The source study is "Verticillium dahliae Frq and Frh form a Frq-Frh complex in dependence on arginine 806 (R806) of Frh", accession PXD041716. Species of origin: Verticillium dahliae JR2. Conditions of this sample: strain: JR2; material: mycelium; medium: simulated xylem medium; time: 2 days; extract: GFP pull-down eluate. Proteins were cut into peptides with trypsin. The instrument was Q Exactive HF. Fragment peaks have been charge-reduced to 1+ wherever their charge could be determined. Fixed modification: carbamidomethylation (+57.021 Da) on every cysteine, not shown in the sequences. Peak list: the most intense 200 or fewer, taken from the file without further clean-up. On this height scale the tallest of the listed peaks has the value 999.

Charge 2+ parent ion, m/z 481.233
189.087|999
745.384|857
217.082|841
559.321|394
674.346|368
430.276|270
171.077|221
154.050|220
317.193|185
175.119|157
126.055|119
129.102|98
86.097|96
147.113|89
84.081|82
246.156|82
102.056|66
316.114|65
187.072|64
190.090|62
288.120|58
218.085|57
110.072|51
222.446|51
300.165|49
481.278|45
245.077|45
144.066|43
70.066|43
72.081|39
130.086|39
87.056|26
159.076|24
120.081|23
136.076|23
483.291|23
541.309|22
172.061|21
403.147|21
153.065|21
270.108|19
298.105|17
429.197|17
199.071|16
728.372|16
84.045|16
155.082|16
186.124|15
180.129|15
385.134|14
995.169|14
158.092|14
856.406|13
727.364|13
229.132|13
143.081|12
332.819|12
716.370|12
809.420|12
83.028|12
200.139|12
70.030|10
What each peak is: y(1) (175.119); y(2) (246.156); y(3) (317.193); y(4) (430.276); y(5) (559.321); y(6) (674.346); y(7) (745.384); b(2) (217.082); b(3) (288.120); b(4) (403.147); y(1)-NH3 (158.092); y(2)-NH3 (229.132); y(3)-NH3 (300.165); y(5)-H2O (541.309); b(2)-H2O (199.071); b(3)-H2O (270.108); b(4)-H2O (385.134); a(2) (189.087); AA internal (143.081); AD-CO internal (159.076); AD internal (187.072); DE internal (245.077); EAD-H2O internal (298.105); EAD internal (316.114); ADEL internal (429.197); imm(E-H2O) (84.045); imm(L/I) (86.097); imm(E) (102.056); a(2) iso1 (190.090); b(2) iso1 (218.085)
Assignment: SEADELAAR
Posterior probability: 0.99
Modified residues: none | Intensity explained: 77% | Bonds covered: 7 of 8 | Neutral mass: 960.451 Da